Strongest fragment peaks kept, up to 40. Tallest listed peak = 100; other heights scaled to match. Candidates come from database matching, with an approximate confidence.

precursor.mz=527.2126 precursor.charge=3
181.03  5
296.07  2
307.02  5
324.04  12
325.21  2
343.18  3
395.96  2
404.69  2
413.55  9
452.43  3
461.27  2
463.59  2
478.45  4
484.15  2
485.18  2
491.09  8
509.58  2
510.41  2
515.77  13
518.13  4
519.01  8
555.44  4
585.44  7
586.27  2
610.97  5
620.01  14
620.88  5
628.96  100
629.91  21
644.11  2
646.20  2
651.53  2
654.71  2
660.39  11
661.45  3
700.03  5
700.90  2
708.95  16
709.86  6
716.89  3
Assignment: YC(cam)STC(cam)NSHTAHLE
Chance of being right: 85%
Runners-up: none in contention
PTMs: carbamidomethylation on C2 and carbamidomethylation on C5 | Molecular formula: C63H94N20O24S2 | Monoisotopic mass: 1578.6191 Da | Precursor error: -2.0 ppm | Explained intensity: 54% | Bond coverage: 5 of 12 | Source protein: Large ribosomal subunit protein bL33B (rpmGB, Q06798) | Protein positions: 35-47 | Protein's organism: Bacillus subtilis | Observed mass: 1578.616 Da | Specificity: one end was not made by the enzyme | Stretches of unproven order: T4-H11
Marked peaks: y11²⁺ (628.96) | y12²⁺ (708.95) | y11-H2O²⁺ (620.01) | b2 (324.04) | b11²⁺ (660.39) | y10²⁺ (585.44) | b12²⁺ (716.89) | a2 (296.07)

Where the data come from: Taxon: Bacillus subtilis subsp. subtilis str. 168. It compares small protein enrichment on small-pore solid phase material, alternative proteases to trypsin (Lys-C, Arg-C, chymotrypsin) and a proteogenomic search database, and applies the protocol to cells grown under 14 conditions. Experimental condition: strain: 168 trp+; material: cells (intracellular proteins); extract: Lys-C digest; method: LTQ Orbitrap Elite, CID. The protein sample was treated with trypsin for digestion. Peptide fragmentation: CID. Fragment m/z values are accurate only to about 0.5.